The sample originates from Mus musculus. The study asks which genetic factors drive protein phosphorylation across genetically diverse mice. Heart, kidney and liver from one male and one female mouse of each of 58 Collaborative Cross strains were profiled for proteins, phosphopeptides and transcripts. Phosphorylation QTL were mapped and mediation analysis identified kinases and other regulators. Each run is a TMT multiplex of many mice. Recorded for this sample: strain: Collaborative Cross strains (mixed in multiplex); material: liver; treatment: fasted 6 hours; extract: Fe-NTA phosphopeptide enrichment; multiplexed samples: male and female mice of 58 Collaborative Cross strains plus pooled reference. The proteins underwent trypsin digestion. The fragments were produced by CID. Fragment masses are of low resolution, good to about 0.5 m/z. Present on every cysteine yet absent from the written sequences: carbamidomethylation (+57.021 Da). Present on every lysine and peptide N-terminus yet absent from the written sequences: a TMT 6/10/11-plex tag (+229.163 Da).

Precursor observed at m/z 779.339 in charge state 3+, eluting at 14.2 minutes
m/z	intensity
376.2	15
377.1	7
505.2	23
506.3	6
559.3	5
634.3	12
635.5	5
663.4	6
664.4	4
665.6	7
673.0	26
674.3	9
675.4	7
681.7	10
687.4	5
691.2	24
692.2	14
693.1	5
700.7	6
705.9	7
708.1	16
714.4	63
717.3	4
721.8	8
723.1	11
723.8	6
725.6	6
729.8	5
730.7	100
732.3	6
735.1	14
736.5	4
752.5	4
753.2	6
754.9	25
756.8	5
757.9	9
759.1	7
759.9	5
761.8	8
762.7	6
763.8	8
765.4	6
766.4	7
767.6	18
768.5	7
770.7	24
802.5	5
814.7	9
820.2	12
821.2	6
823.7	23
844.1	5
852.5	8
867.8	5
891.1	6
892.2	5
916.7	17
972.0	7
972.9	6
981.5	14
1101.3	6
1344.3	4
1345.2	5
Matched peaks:
m/z 376.2: y1 +K
m/z 634.3: y3 +EE
m/z 691.2: y4 +G
m/z 820.2: y5 +E
m/z 1101.3: b7
m/z 1344.3: b9 +NE
m/z 673.0: b9++
m/z 723.1: b10++ +T
m/z 823.7: b12++ +AE
m/z 717.3: b4-NH3
m/z 559.3: b8-H3PO4++
m/z 714.4: b10-H2O++
m/z 505.2: y2 or b2
m/z 916.7: y14++ or b14++
m/z 635.5: y3 iso1
m/z 821.2: y5 iso1
Shortlist: {"M(ox)QNDS(ph)AENETAEGEEK": "confident"}
Share of listed intensity explained: 35% | Bonds covered: 7 of 15 | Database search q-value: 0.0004 | Measured neutral mass: 2334.995 Da | Residues the ladder does not order: M1-E7, N8-E9